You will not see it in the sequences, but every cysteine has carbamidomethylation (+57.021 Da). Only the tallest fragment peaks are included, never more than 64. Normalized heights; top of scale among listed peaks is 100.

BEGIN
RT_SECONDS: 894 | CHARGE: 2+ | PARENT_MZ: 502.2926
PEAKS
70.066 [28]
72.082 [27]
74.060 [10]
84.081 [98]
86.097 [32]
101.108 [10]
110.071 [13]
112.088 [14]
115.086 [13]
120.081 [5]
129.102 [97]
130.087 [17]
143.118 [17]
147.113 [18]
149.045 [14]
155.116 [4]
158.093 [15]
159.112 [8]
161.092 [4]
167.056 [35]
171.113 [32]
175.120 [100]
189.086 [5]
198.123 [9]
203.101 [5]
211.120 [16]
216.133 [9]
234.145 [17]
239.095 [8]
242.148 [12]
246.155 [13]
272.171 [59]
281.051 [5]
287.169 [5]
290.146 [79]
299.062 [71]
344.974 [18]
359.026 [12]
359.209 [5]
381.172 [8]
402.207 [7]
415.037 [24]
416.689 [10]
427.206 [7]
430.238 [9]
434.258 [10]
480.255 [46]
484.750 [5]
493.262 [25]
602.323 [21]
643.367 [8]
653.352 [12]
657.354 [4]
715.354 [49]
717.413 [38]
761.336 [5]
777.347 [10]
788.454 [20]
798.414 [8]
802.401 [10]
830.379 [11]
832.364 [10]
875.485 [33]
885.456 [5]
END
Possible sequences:
1) KSAPSVSLSK - high
Theoretical neutral mass: 1002.5710 Da
Mass error: -0.3 ppm
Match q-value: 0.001
Protein match: Tellurium resistance protein terA (Partial) (terA, Q0RDE9)
Position in protein: 28-37
Protein's organism: Frankia alni
Precursor neutral mass: 1002.571 Da
Stretches of unproven order: P4-V6
Peak assignments:
| m/z | ion |
|---|---|
| 84.081 | imm K-NH3 |
| 129.102 | y1-H2O |
| 717.413 | y7 |
| 875.485 | y9 |
| 86.097 | imm L/I |
| 70.066 | imm P |
| 72.082 | imm V |
| 788.454 | y8 |
| 147.113 | y1 |
| 234.145 | y2 |
| 130.087 | y1-NH3 |
| 101.108 | a1 |
| 434.258 | y4 |
| 216.133 | b2 |
| 198.123 | b2-H2O |
| 287.169 | b3 |
| 359.209 | y7++ |
| 657.354 | b7 |

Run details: Sample source (organism): Frankia alni ACN14a. Sample conditions: strain: ACN14a. For digestion, trypsin was used. Instrument used: Q Exactive.